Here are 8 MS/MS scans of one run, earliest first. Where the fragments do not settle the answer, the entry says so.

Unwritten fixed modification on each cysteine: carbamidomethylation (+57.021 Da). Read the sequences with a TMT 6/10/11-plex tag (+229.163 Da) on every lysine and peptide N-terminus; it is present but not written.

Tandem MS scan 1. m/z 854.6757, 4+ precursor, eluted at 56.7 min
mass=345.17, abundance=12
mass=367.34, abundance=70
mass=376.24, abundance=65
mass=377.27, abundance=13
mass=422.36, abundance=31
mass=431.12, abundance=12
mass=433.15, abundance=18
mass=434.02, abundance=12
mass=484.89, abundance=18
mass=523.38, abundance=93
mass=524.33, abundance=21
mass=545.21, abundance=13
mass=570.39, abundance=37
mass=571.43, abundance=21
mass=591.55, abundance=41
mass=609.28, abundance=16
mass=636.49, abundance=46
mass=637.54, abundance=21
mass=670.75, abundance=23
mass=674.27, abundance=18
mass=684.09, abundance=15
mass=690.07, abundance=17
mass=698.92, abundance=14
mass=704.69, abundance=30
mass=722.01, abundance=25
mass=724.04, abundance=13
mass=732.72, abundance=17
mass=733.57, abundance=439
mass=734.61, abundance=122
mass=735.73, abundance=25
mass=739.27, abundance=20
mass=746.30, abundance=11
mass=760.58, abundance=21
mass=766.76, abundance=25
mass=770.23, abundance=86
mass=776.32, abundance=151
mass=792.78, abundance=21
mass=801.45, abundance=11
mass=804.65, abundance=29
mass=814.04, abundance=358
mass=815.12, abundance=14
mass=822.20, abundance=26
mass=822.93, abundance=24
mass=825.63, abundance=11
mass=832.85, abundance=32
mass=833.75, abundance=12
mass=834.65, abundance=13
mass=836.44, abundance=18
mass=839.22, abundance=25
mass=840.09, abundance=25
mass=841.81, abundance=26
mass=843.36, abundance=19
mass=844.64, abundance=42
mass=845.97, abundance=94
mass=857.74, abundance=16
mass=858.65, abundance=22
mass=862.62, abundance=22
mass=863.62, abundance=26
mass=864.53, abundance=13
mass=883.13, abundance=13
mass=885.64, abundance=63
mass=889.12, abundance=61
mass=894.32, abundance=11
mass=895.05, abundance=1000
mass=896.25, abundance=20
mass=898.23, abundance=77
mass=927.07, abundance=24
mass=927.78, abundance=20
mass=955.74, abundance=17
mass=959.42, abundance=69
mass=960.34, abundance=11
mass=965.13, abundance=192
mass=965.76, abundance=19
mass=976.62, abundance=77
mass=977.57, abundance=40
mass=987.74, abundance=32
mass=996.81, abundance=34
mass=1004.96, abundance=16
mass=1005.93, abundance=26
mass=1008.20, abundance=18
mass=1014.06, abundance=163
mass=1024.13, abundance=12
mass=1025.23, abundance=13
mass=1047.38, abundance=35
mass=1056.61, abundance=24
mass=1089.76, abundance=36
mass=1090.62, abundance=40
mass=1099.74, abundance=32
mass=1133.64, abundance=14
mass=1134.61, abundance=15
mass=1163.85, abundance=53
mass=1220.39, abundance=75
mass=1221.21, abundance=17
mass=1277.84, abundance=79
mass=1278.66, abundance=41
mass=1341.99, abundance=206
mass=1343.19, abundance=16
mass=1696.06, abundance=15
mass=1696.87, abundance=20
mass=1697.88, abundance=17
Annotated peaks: y(1) +K (376.24) | y(2) +F (523.38) | y(3) +L (636.49) | y(4) +P (733.57) | y(4)(2+) (367.34) | y(6) +DQ (976.62) | y(7) +L (1089.76) | b(13)(2+) (760.58) | b(19)(2+) (1099.74) | b(20)(3+) +Q (776.32) | b(21)(3+) +L (814.04) | b(22)(2+) +D (1277.84) | b(23)(2+) +Q (1341.99) | b(23)(3+) (895.05) | b(25)(3+) +PL (965.13) | b(26)(3+) +F (1014.06) | y(5)-NH3 (844.64) | b(19)-H2O(2+) (1090.62) | b(20)-H2O(3+) (770.23) | y(1) iso1 (377.27) | y(2) iso1 (524.33) | y(3) iso1 (637.54) | y(4) iso1 (734.61) | y(6) iso1 (977.57)
Peptide call: DSPSQHSGRPSPGCDSQTSQLDQPLFK selected as M+1, probability 85% / DSPSQHSGRPSPGCDSQ[Deamidated]TSQLDQPLFK, probability 5% / DSPSQ[Deamidated]HSGRPSPGCDSQTSQLDQPLFK, probability 5%
Deamidation and a 13C precursor both add about 1 Da.

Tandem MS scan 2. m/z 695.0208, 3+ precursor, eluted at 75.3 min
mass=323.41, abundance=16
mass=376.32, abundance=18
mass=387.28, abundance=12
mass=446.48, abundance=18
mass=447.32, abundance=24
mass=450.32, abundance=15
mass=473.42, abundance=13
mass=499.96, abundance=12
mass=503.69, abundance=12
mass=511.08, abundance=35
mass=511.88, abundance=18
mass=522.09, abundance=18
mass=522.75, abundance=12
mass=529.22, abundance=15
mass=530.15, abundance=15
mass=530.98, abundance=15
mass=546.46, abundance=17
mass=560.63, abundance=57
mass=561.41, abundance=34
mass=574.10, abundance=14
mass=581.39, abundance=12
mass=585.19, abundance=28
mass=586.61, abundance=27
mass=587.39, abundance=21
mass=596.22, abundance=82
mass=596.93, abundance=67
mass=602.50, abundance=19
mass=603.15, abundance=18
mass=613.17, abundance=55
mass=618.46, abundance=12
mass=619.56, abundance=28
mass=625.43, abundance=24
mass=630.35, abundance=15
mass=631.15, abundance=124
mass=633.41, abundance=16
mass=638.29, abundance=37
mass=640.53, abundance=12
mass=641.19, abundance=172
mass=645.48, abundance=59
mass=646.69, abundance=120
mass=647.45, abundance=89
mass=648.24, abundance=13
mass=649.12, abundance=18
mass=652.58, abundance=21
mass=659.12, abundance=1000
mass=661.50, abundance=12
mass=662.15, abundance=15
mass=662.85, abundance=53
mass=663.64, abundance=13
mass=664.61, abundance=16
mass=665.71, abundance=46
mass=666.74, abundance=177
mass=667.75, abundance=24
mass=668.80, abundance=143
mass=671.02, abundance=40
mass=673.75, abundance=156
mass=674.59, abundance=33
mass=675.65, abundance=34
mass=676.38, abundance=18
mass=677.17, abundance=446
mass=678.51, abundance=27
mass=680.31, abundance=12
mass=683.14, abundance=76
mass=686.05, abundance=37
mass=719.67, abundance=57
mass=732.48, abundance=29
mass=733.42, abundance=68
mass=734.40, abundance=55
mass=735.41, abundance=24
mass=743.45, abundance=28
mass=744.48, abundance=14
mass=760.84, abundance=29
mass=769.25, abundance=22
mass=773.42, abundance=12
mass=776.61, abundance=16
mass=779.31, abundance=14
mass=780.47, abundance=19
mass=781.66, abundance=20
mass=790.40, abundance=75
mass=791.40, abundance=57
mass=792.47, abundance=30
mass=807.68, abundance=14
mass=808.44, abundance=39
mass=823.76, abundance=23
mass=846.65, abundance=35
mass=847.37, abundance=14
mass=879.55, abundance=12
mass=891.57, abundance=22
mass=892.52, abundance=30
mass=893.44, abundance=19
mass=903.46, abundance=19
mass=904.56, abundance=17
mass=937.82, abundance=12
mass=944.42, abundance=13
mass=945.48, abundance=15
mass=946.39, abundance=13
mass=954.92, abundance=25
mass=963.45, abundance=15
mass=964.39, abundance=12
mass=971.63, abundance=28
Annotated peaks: y(7) (733.42) | y(8) +G (790.40) | y(13)(2+) (645.48) | b(11)(2+) (646.69) | b(10)(2+) or y(12)(2+) (596.22)
Peptide call: SGSSIMVEVATGPSDSATR selected as M+2, probability 45% / TSSNSEQRM[Oxidation]GISIQGSR, probability 5%
More than one peptide fits the precursor and some of the fragments.

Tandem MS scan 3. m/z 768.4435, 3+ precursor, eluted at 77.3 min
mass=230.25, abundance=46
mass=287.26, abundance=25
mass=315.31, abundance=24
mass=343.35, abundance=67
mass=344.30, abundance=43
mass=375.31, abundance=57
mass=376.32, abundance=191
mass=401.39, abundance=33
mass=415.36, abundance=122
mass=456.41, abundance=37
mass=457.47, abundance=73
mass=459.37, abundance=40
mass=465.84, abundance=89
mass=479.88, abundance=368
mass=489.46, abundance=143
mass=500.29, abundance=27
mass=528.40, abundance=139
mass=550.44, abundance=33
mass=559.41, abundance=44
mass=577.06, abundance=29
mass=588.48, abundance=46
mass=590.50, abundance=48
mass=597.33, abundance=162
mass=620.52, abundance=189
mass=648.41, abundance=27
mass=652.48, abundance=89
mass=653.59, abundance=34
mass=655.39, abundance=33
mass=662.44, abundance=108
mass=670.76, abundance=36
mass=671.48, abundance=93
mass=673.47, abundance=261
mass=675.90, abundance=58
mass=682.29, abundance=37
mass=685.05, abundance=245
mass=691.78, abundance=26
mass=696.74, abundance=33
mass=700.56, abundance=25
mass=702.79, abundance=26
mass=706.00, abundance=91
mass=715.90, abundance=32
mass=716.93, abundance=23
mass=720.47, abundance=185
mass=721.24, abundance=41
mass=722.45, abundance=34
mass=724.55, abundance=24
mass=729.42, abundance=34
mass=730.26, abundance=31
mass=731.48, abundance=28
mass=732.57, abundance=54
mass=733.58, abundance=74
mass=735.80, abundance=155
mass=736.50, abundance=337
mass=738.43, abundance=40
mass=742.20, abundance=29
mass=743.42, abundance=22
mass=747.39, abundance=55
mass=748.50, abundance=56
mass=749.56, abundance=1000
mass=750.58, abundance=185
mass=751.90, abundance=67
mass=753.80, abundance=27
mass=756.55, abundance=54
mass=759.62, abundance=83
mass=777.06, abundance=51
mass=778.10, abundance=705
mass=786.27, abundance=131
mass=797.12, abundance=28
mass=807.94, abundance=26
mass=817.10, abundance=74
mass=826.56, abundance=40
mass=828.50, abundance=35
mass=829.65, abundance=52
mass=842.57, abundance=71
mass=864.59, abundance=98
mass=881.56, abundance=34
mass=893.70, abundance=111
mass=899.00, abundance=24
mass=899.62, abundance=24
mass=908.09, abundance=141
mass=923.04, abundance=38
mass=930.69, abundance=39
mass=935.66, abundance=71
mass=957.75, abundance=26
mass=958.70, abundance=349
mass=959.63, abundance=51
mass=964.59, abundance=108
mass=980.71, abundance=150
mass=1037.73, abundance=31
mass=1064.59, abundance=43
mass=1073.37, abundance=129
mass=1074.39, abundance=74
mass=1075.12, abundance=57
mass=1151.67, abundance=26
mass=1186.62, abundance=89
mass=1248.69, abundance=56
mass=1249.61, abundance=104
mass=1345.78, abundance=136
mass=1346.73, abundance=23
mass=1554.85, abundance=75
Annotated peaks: y(1) +K (376.32) | y(2) +I (489.46) | y(11)(2+) (736.50) | b(1) +I (343.35) | b(2) +K (700.56) | b(3) +E (829.65) | b(3)(2+) (415.36) | b(4) +E (958.70) | b(4)(2+) (479.88) | b(5)(2+) +P (528.40) | b(7)(2+) +PS (620.52) | b(8)(2+) +E (685.05) | b(9)(2+) +A (720.47) | b(10) +D (1554.85) | b(10)(2+) (778.10) | b(11)(2+) +P (826.56) | b(5)-H2O (1037.73) | a(1) (315.31) | b(4) iso1 (959.63)
Peptide call: IKEEPPSEADPCIK selected as M+3, probability 90%

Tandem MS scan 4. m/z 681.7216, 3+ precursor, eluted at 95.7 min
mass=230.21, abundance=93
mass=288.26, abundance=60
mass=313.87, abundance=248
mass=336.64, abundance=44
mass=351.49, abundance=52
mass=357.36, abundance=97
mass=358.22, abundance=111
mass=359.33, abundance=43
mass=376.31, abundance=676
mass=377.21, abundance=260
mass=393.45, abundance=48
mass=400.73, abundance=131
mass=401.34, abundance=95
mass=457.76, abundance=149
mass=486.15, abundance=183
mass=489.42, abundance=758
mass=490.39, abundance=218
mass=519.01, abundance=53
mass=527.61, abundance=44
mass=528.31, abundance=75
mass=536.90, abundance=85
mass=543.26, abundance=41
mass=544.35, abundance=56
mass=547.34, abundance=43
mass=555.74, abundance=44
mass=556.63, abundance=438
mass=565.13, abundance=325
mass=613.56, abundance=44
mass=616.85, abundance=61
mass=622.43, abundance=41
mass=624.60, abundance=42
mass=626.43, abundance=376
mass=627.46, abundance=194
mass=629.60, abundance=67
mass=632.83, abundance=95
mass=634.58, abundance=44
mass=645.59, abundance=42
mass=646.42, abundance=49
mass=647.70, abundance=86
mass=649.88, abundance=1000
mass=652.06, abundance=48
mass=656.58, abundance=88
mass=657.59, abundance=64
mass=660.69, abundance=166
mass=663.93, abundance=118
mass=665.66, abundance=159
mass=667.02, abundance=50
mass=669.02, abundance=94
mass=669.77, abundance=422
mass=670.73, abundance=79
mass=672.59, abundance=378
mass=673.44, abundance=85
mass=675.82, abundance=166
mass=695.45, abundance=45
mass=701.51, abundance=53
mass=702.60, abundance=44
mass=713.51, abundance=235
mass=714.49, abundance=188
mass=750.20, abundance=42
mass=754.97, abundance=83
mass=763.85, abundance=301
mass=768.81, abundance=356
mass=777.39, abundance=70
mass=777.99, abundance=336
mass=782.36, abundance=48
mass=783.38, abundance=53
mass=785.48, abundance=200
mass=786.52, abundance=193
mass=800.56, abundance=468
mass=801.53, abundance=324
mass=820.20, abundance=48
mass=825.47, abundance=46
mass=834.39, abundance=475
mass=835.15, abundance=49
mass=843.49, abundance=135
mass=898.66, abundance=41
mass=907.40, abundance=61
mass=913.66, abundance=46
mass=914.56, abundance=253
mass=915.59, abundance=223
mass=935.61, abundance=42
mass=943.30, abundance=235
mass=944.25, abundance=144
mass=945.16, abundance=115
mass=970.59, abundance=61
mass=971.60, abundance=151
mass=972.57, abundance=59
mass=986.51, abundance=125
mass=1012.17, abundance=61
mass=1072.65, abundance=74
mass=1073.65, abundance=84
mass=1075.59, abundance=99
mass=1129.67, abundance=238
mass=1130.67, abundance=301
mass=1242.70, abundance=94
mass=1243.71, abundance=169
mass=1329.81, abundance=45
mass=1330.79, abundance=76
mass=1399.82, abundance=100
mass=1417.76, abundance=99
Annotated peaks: y(1) +K (376.31) | y(2) +L (489.42) | y(3) +H (626.43) | y(3)(2+) (313.87) | y(4) +S (713.51) | y(4)(2+) (357.36) | y(5) +S (800.56) | y(5)(2+) (400.73) | y(6) +I (913.66) | y(7) +G (970.59) | y(7)(2+) (486.15) | y(9)(2+) +GT (565.13) | y(10)(2+) +E (629.60) | y(12)(2+) +QI (750.20) | b(2) +QW (544.35) | b(3) +Q (672.59) | b(4) +I (785.48) | b(5) +E (914.56) | b(6) +G (971.60) | b(7) +T (1072.65) | b(8) +G (1129.67) | b(9) +I (1242.70) | b(10) +S (1329.81) | b(10)(2+) (665.66) | b(12)(2+) +SH (777.39) | b(13)(2+) +L (834.39) | y(4)-H2O (695.45) | b(10)-H2O(2+) (656.58) | p-H2O(3+) (675.82) | y(2) iso1 (490.39) | y(3) iso1 (627.46) | b(3) iso1 (673.44) | b(6) iso1 (972.57)
Peptide call: QWQIEGTGISSHLK selected as M+1, probability 99%

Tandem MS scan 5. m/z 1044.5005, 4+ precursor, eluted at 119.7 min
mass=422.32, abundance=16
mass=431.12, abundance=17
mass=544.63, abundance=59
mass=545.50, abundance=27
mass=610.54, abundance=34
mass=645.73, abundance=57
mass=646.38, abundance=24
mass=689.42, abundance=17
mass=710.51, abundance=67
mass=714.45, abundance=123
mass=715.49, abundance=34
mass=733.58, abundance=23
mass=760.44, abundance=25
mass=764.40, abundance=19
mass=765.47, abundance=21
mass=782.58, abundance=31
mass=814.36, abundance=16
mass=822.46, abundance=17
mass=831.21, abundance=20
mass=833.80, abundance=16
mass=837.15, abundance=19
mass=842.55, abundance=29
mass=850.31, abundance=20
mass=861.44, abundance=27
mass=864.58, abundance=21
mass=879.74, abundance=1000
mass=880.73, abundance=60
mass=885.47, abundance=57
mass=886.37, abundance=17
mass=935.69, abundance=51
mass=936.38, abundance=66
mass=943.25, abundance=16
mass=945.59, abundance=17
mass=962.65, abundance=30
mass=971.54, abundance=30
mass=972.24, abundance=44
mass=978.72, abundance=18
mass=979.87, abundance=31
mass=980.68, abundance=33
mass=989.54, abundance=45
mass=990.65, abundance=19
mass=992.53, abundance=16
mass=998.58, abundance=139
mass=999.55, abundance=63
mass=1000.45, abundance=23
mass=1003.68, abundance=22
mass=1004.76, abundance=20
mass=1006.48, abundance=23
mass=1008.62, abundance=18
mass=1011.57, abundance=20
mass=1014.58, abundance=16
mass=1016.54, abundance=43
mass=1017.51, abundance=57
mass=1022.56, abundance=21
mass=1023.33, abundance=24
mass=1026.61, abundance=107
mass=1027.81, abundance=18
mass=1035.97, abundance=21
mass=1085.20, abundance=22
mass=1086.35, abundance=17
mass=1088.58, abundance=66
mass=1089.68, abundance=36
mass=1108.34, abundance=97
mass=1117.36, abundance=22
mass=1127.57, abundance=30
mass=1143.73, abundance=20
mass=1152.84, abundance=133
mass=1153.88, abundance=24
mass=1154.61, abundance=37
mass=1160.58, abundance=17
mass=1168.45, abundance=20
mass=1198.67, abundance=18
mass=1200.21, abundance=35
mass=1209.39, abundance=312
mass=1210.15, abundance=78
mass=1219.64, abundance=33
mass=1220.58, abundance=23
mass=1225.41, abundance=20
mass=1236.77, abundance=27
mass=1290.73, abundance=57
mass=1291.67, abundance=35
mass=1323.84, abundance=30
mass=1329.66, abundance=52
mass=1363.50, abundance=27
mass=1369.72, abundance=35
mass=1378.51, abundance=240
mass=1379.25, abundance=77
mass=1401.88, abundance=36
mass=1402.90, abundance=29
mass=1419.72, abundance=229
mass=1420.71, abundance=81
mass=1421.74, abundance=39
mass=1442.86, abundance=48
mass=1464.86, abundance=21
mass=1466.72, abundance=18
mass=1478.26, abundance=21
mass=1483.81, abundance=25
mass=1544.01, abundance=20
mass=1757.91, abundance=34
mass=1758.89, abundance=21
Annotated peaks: y(7) (714.45) | y(14) (1369.72) | y(18) (1757.91) | y(18)(2+) (879.74) | y(26)(2+) (1236.77) | y(28)(2+) +GE (1329.66) | y(29)(2+) +P (1378.51) | y(31)(2+) +AE (1478.26) | b(5) (760.44) | b(6) +T (861.44) | b(7) +Q (989.54) | b(8) +V (1088.58) | b(9) +M (1219.64) | b(10) +A (1290.73) | b(11) +E (1419.72) | b(21)(2+) (1152.84) | b(22)(2+) +L (1209.39) | b(20)-H2O(2+) (1108.34) | y(7) iso1 (715.49) | b(7) iso1 (990.65) | b(8) iso1 (1089.68) | b(9) iso1 (1220.58) | b(10) iso1 (1291.67) | b(11) iso1 (1420.71) | y(18) iso1 (1758.89)
Peptide call: DQSEATQVMAEPGEGGSETVALPPPPPSEEGGVPQDAAGR selected as M+1, probability 90%

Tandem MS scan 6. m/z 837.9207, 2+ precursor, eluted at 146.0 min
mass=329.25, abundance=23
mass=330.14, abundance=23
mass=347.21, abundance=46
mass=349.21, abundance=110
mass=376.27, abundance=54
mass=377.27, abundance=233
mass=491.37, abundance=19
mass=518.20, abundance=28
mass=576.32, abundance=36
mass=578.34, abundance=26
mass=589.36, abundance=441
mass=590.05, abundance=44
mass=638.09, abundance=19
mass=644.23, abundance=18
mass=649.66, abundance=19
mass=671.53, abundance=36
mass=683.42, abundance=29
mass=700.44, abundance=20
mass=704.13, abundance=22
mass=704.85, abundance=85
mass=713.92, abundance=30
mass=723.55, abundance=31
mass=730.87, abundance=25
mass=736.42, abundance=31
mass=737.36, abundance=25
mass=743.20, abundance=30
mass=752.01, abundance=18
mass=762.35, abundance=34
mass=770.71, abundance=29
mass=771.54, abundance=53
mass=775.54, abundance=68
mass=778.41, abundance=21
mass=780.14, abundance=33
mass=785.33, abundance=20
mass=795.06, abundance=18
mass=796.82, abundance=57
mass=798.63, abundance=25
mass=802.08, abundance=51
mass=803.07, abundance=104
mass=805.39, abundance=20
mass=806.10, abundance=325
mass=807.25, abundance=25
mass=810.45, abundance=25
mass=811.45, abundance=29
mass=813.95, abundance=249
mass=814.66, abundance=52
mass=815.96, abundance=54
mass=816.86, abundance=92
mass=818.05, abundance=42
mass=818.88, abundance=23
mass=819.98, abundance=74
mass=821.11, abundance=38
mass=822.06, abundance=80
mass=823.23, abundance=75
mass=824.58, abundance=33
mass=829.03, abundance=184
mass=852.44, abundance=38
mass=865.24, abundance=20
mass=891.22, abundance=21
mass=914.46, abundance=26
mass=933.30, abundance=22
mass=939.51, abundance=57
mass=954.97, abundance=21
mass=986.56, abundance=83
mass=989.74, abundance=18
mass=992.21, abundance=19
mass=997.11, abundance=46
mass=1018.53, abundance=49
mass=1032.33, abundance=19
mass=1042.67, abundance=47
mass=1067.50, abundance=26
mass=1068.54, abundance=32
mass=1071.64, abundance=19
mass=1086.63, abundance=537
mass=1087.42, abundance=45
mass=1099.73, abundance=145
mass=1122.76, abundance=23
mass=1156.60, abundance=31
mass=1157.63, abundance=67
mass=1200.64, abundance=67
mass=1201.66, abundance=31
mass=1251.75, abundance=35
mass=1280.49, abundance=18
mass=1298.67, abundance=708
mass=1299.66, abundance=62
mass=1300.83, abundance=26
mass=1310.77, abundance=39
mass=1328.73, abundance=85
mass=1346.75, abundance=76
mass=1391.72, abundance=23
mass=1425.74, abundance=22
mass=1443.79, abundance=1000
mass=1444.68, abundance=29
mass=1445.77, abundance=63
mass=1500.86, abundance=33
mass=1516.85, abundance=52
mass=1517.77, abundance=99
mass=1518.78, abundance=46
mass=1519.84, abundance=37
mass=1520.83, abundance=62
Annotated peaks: y(3) +N[Deamidated]GR (347.21) | y(5) +TQ (576.32) | y(7) +YI (852.44) | y(8) +S (939.51) | y(9) +F (1086.63) | y(11) +PD (1298.67) | b(1) +F (377.27) | b(3) +PD (589.36) | b(4) +F (736.42) | b(6) +SY (986.56) | b(7) +I (1099.73) | b(8) +T (1200.64) | b(9) +Q (1328.73) | b(10) +N[Deamidated] (1443.79) | b(11) +G (1500.86) | y(3)-H2O (329.25) | y(9)-H2O (1068.54) | b(9)-H2O (1310.77) | b(10)-H2O (1425.74) | a(1) (349.21) | p-H2O(2+) (829.03) | y(11) iso1 (1299.66) | b(10) iso1 (1444.68)
Peptide call: FPDFSYITQN[Deamidated]GR, probability 98%

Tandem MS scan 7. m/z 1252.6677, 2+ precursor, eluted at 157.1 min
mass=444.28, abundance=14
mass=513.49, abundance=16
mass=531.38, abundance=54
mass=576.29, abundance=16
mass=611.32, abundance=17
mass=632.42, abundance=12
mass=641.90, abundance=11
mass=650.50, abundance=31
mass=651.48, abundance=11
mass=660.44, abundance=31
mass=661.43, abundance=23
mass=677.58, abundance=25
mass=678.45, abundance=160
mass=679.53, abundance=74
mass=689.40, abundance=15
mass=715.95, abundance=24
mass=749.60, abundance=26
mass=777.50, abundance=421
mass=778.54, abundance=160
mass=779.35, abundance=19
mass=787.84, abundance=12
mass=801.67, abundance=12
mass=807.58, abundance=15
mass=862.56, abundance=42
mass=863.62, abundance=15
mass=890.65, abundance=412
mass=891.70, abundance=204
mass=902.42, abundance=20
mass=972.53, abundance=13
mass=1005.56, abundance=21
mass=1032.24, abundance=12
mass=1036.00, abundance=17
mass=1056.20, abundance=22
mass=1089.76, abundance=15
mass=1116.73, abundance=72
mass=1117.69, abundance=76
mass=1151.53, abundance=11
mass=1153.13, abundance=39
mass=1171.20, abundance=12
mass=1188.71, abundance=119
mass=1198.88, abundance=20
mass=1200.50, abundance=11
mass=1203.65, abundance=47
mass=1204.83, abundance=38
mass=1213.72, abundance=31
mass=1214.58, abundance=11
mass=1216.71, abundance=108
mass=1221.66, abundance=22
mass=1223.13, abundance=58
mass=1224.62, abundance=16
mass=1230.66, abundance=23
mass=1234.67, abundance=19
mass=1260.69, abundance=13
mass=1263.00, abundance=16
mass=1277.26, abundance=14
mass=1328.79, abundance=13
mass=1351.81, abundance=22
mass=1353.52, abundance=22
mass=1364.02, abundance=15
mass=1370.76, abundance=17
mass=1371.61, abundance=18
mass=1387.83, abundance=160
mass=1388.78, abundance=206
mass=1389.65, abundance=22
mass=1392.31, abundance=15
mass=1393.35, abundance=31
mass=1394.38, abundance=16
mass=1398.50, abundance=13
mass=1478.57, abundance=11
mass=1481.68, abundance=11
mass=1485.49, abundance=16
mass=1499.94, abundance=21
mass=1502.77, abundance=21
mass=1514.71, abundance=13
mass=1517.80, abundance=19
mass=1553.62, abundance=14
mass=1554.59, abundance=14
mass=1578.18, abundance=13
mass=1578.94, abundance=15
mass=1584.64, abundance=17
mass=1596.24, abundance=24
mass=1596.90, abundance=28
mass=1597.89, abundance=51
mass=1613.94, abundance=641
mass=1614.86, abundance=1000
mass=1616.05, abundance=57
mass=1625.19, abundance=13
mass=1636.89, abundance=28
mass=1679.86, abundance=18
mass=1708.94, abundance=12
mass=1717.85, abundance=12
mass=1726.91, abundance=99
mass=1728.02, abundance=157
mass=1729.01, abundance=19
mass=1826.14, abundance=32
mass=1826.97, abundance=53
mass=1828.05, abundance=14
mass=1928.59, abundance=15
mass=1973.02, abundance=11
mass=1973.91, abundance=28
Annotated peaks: y(9) (1005.56) | y(11) +PT (1203.65) | y(13) +PS (1387.83) | y(15) +PE (1613.94) | y(16) +I (1726.91) | b(3) +ITS (531.38) | b(4) +F (678.45) | b(5) +V (777.50) | b(6) +I (890.65) | b(8) +PE (1116.73) | b(9) +P (1213.72) | y(15)-NH3 (1596.90) | b(4)-H2O (660.44) | a(4) (650.50) | a(5) (749.60) | a(6) (862.56) | b(4) iso1 (679.53) | b(5) iso1 (778.54) | b(6) iso1 (891.70) | y(11) iso1 (1204.83) | b(9) iso1 (1214.58)
Peptide call: ITSFVIPEPSPTSQTIQEGSR selected as M+1, probability 98%

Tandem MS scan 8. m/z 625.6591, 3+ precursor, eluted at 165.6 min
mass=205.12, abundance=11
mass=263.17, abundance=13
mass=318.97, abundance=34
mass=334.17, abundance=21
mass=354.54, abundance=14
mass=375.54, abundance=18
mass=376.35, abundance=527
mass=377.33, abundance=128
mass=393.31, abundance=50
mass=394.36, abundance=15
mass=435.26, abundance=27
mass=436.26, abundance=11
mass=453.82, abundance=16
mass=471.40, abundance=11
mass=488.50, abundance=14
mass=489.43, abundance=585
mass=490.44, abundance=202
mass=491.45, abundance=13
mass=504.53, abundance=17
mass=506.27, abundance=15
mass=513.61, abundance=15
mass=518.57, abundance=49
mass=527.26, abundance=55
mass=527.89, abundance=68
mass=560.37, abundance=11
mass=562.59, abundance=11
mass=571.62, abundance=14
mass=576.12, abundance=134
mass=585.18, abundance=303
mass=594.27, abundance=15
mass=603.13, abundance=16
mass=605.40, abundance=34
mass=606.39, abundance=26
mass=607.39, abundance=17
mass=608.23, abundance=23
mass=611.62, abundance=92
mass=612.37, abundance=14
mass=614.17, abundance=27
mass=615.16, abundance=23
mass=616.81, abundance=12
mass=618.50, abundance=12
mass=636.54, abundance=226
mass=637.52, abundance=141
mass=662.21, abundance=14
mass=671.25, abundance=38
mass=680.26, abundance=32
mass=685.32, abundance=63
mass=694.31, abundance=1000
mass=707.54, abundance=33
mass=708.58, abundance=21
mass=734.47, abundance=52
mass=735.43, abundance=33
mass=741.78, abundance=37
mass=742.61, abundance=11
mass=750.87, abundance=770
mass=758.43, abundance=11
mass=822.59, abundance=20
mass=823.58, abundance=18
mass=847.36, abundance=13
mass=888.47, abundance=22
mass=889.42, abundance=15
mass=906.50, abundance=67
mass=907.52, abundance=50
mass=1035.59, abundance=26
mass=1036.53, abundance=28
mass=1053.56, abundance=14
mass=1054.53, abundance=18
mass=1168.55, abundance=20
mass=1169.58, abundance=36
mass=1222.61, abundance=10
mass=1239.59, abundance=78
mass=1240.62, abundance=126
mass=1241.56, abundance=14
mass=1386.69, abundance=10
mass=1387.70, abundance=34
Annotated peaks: y(1) +K (376.35) | y(2) +L (489.43) | y(3) +F (636.54) | y(3)(2+) (318.97) | y(4) +A (707.54) | y(5) +D (822.59) | b(1) +Y (393.31) | b(3) +PD (605.40) | b(4) +E (734.47) | b(6) +N[Deamidated]G (906.50) | b(7) +F (1053.56) | b(7)(2+) (527.26) | b(8) +D (1168.55) | b(8)(2+) (585.18) | b(9) +A (1239.59) | b(10) +F (1386.69) | b(6)-H2O (888.47) | b(7)-H2O (1035.59) | b(7)-NH3 (1036.53) | b(8)-H2O(2+) (576.12) | b(9)-H2O(2+) (611.62) | y(1) iso1 (377.33) | b(1) iso1 (394.36) | b(6) iso1 (907.52)
Peptide call: YPDEN[Deamidated]GFDAFLK, probability 95%

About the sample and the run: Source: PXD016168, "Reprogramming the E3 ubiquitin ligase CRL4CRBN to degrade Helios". Source organism: Homo sapiens. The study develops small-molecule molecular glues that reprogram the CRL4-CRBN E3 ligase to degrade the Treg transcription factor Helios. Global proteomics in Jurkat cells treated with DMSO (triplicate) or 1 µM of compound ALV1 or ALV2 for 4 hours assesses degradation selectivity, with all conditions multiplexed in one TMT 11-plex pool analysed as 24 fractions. Sample conditions: run type: fraction series; strain: Jurkat; material: cells; health: T-cell acute lymphoblastic leukemia cell line; time: 4 hours; tmt channels: vehicle (DMSO) x3, ALV1 1 µM, ALV2 1 µM; fraction: 11. The digesting enzyme was trypsin. Fragment spectra were generated by CID and measured on Orbitrap Fusion Lumos. Fragment m/z values are accurate only to about 0.5.